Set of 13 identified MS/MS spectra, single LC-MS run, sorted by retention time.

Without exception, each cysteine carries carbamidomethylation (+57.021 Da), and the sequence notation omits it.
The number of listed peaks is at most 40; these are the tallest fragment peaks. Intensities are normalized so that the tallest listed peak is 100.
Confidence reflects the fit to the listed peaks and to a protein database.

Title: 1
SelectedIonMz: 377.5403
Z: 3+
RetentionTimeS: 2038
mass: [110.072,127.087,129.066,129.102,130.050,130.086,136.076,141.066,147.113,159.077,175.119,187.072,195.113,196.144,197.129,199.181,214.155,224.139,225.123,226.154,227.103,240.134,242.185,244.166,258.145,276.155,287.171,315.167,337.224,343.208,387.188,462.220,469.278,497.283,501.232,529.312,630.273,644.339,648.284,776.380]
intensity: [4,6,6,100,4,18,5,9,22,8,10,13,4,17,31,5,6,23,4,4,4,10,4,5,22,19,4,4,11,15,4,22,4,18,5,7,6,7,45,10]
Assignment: QLIKGEGEEK
Probability correct: 0.99
Peak assignments: 129.102 y1-18, 130.086 y1-17, 147.113 y1, 159.077 GE-28 internal, 187.072 GE internal, 214.155 a2, 224.139 b2-18, 225.123 b2-17, 242.185 IK internal, 258.145 y2-18, 276.155 y2, 315.167 KGE internal, 337.224 b3-18, 387.188 y3-18, 462.220 y4, 630.273 y6-18, 648.284 y6, 776.380 y7

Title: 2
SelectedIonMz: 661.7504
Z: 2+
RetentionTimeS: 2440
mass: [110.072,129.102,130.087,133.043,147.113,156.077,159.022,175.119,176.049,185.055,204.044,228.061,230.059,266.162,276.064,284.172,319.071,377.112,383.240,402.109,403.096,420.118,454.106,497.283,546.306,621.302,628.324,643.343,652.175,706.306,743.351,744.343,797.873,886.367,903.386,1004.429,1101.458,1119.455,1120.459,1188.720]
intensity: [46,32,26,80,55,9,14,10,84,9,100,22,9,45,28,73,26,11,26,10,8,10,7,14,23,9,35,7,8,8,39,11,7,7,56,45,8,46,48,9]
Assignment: [+43.0058]-CDTCDMNVHK
Probability correct: 0.99
Peak assignments: 110.072 immonium H, 129.102 y1-18, 130.087 y1-17, 133.043 immonium C(cam), 147.113 y1, 176.049 a1, 204.044 b1, 266.162 y2-18, 276.064 CD internal, 284.172 y2, 319.071 b2, 377.112 DTC internal, 383.240 y3, 402.109 b3-18, 420.118 b3, 497.283 y4, 628.324 y5, 743.351 y6, 903.386 y7, 1004.429 y8, 1119.455 y9, 1120.459 y9 isotope

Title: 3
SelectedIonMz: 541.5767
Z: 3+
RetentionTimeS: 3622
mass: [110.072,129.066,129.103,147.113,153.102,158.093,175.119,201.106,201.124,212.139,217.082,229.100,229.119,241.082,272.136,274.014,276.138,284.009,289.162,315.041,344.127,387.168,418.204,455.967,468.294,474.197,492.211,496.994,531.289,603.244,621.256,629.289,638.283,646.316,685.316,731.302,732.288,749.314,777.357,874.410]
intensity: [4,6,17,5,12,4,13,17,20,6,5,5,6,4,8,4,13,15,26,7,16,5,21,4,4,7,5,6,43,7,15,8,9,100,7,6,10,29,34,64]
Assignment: M[+15.9949]KSEEQPMDLENR
Probability correct: 0.98
Peak assignments: 158.093 y1-17, 175.119 y1, 201.106 PM-28 internal, 201.124 DL-28 internal, 212.139 b2-64, 217.082 SE internal, 229.100 PM internal, 229.119 DL internal, 272.136 y2-17, 276.138 b2, 289.162 y2, 344.127 PMD internal, 418.204 y3, 492.211 b4, 531.289 y4, 603.244 b5-18, 621.256 b5, 629.289 y5-17, 646.316 y5, 685.316 b6-64, 731.302 b6-18, 732.288 b6-17, 749.314 b6, 777.357 y6, 874.410 y7

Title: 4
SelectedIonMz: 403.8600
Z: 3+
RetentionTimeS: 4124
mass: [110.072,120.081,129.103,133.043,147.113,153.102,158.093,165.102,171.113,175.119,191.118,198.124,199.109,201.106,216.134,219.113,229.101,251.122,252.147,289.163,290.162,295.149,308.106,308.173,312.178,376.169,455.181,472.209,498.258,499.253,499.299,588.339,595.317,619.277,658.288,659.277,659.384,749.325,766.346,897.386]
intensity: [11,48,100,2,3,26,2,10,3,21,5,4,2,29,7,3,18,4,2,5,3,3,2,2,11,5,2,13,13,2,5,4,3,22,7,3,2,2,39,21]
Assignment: SKPMFFCHR
Probability correct: 0.95
Peak assignments: 110.072 immonium H, 120.081 immonium F, 133.043 immonium C(cam), 158.093 y1-17, 175.119 y1, 198.124 b2-18, 199.109 b2-17, 201.106 PM-28 internal, 216.134 b2, 229.101 PM internal, 295.149 y2-17, 308.106 FC internal, 312.178 y2, 376.169 PMF internal, 455.181 y3-17, 472.209 y3, 619.277 y4, 749.325 y5-17, 766.346 y5, 897.386 y6

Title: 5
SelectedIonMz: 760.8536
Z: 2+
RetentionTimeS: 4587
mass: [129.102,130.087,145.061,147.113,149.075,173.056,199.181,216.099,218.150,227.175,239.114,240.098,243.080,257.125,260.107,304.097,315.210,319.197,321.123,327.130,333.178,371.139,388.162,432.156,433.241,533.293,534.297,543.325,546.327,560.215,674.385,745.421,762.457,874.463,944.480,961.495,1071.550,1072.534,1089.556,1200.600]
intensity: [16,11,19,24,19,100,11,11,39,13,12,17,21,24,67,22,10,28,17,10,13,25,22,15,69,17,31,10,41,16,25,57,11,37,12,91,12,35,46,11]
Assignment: [+43.0058]-EMQQSEAQINTAK
Probability correct: 0.99
Peak assignments: 129.102 y1-18, 130.087 y1-17, 145.061 a1, 147.113 y1, 173.056 b1, 216.099 QS internal, 218.150 y2, 257.125 QQ internal, 260.107 MQ internal, 304.097 b2, 319.197 y3, 432.156 b3, 433.241 y4, 546.327 y5, 560.215 b4, 674.385 y6, 745.421 y7, 874.463 y8, 961.495 y9, 1071.550 y10-18, 1072.534 y10-17, 1089.556 y10

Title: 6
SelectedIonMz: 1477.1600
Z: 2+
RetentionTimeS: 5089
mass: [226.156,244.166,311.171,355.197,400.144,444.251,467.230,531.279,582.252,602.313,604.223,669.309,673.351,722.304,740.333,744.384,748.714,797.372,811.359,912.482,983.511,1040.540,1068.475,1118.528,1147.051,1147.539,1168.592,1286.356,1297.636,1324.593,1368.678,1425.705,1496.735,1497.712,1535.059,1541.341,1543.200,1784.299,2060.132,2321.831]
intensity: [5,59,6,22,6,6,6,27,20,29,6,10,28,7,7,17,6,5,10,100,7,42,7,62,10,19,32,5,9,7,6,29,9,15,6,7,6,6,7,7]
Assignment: [+43.0058]-AESGESGGPPGSQDSAAGAEGAGAPAAAASAEPK
Probability correct: 0.99
Peak assignments: 226.156 y2-18, 244.166 y2, 311.171 APAA internal, 355.197 y3-18, 444.251 y4, 531.279 y5, 582.252 PPGSQD internal, 602.313 y6, 604.223 b6, 673.351 y7, 744.384 y8, 912.482 y10, 983.511 y11, 1040.540 y12, 1118.528 y26^2, 1147.051 y27^2, 1168.592 y14, 1297.636 y15, 1368.678 y16, 1425.705 y17, 1496.735 y18

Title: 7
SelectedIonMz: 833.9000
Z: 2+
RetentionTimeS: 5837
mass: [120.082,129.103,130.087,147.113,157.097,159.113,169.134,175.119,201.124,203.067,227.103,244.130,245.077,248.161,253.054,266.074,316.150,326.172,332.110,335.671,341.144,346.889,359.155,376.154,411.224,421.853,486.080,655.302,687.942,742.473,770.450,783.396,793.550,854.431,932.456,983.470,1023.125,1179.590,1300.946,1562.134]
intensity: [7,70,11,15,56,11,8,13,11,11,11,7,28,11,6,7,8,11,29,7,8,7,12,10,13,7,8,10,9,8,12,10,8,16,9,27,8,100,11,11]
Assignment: [+43.0058]-LSDEPVEAKEDYTK
Probability correct: 0.90
Peak assignments: 129.103 a1, 130.087 y1-17, 147.113 y1, 157.097 b1, 203.067 SD internal, 227.103 EP internal, 244.130 b2, 245.077 DE internal, 248.161 y2, 326.172 EPV internal, 332.110 SDE internal, 341.144 b3-18, 359.155 b3, 411.224 y3, 655.302 y5, 783.396 y6, 854.431 y7, 983.470 y8, 1179.590 y10

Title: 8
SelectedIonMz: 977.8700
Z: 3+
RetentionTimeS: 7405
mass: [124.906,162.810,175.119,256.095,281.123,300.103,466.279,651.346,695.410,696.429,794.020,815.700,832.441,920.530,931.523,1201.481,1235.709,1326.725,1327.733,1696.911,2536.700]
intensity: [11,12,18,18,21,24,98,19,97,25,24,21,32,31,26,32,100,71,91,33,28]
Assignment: RLASPVAPGALTTPGGSAPAQVVHTQPPPR selected as M+1
Probability correct: 0.90
Peak assignments: 175.119 y1, 466.279 y4, 695.410 b7, 832.441 y7, 920.530 b10, 1235.709 b13, 1326.725 y12, 1327.733 y12 isotope

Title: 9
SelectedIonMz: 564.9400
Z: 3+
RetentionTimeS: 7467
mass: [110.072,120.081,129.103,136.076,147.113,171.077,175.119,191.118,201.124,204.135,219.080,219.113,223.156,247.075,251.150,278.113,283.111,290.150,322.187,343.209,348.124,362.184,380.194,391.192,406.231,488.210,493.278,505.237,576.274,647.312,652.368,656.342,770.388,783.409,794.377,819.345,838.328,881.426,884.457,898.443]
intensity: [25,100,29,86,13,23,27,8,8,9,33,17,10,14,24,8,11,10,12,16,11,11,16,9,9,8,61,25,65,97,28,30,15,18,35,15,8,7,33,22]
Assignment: HLELYNQFAANSER selected as M+1
Probability correct: 0.85
Alternatives: HLELYNQ[+0.9840]FAANSER, 0.05
Peak assignments, assuming the first: 110.072 immonium H, 120.081 immonium F, 136.076 immonium Y, 175.119 y1, 191.118 FA-28 internal, 219.113 FA internal, 223.156 a2, 251.150 b2, 278.113 YN internal, 290.150 FAA internal, 362.184 b3-18, 380.194 b3, 391.192 y3, 488.210 y4-17, 493.278 b4, 505.237 y4, 576.274 y5, 647.312 y6, 656.342 b5, 770.388 b6, 794.377 y7, 898.443 b7

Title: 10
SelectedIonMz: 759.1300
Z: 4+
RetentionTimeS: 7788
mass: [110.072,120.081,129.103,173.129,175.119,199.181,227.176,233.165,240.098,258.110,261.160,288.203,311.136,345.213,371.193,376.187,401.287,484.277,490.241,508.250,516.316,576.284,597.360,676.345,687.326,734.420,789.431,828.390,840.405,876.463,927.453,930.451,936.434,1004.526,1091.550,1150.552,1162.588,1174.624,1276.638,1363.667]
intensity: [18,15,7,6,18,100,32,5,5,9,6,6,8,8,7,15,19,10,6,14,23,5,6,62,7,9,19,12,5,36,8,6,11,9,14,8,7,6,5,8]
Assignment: LIEQIHPSKDENQHSNASQSLCDIIR selected as M+1
Probability correct: 0.90
Peak assignments: 110.072 immonium H, 175.119 y1, 199.181 a2, 227.176 b2, 240.098 EQ-18 internal, 258.110 EQ internal, 288.203 y2, 371.193 IEQ internal, 401.287 y3, 484.277 b4, 508.250 EQIH internal, 516.316 y4, 597.360 b5, 676.345 y5, 734.420 b6, 789.431 y6, 876.463 y7, 936.434 y16^2, 1004.526 y8, 1091.550 y9, 1162.588 y10, 1276.638 y11, 1363.667 y12

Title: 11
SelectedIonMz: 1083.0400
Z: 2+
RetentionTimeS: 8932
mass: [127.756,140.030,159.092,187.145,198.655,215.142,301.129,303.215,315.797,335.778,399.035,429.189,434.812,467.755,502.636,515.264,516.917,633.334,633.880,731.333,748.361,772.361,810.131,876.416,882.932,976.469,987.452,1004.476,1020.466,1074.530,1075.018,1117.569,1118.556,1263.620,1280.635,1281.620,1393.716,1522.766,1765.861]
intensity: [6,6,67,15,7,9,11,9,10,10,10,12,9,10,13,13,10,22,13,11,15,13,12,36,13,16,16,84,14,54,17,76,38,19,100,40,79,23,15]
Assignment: TLWNQELYIQQDNSERK
Probability correct: 0.99
Peak assignments: 159.092 immonium W, 187.145 a2, 215.142 b2, 301.129 WN internal, 303.215 y2, 429.189 WNQ internal, 515.264 b4, 633.334 y5, 731.333 y6-17, 748.361 y6, 772.361 b6, 876.416 y7, 882.932 y14^2, 987.452 y8-17, 1004.476 y8, 1074.530 precursor-17^2, 1117.569 y9, 1263.620 y10-17, 1280.635 y10, 1393.716 y11, 1522.766 y12

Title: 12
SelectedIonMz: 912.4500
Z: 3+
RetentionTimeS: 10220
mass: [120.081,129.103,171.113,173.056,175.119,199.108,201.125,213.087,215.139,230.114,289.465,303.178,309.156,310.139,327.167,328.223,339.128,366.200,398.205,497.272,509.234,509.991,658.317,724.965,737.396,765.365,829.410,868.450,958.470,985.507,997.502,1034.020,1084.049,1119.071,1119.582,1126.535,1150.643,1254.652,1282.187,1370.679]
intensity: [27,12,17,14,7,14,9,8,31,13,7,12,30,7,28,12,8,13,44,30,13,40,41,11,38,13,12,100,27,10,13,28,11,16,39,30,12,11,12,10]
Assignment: [+43.0058]-EPTQAVVEEQVLDKEEPLPEEQR
Probability correct: 0.90
Peak assignments: 173.056 b1, 175.119 y1, 303.178 y2, 309.156 PTQ-18 internal, 327.167 PTQ internal, 398.205 PTQA internal, 497.272 PTQAV internal, 658.317 y5, 868.450 y7, 997.502 y8, 1034.020 y17^2, 1119.071 y19^2, 1119.582 y19^2 isotope, 1126.535 y9

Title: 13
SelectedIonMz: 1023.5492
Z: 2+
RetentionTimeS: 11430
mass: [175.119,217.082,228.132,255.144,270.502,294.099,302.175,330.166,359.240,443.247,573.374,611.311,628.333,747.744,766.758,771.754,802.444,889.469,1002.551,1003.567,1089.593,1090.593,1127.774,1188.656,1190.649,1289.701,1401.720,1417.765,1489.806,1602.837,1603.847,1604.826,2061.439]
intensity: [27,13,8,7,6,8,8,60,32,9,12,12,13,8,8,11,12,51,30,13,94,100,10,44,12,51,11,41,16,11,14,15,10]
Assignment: TDILNAQTVSLSNDTIAIR selected as M+1
Probability correct: 0.90
Peak assignments: 175.119 y1, 217.082 b2, 302.175 a3, 330.166 b3, 359.240 y3, 443.247 b4, 573.374 y5, 611.311 b6-17, 628.333 b6, 802.444 y7, 889.469 y8, 1002.551 y9, 1089.593 y10, 1090.593 y10 isotope, 1188.656 y11, 1289.701 y12, 1417.765 y13, 1602.837 y15, 1603.847 y15 isotope

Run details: The sample originates from Homo sapiens. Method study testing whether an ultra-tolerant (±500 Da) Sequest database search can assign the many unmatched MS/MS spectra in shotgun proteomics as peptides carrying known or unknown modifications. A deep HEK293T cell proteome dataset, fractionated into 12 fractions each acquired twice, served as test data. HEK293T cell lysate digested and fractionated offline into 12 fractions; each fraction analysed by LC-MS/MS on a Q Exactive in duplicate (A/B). The proteins had been digested by trypsin. For these spectra the fragmentation method was HCD.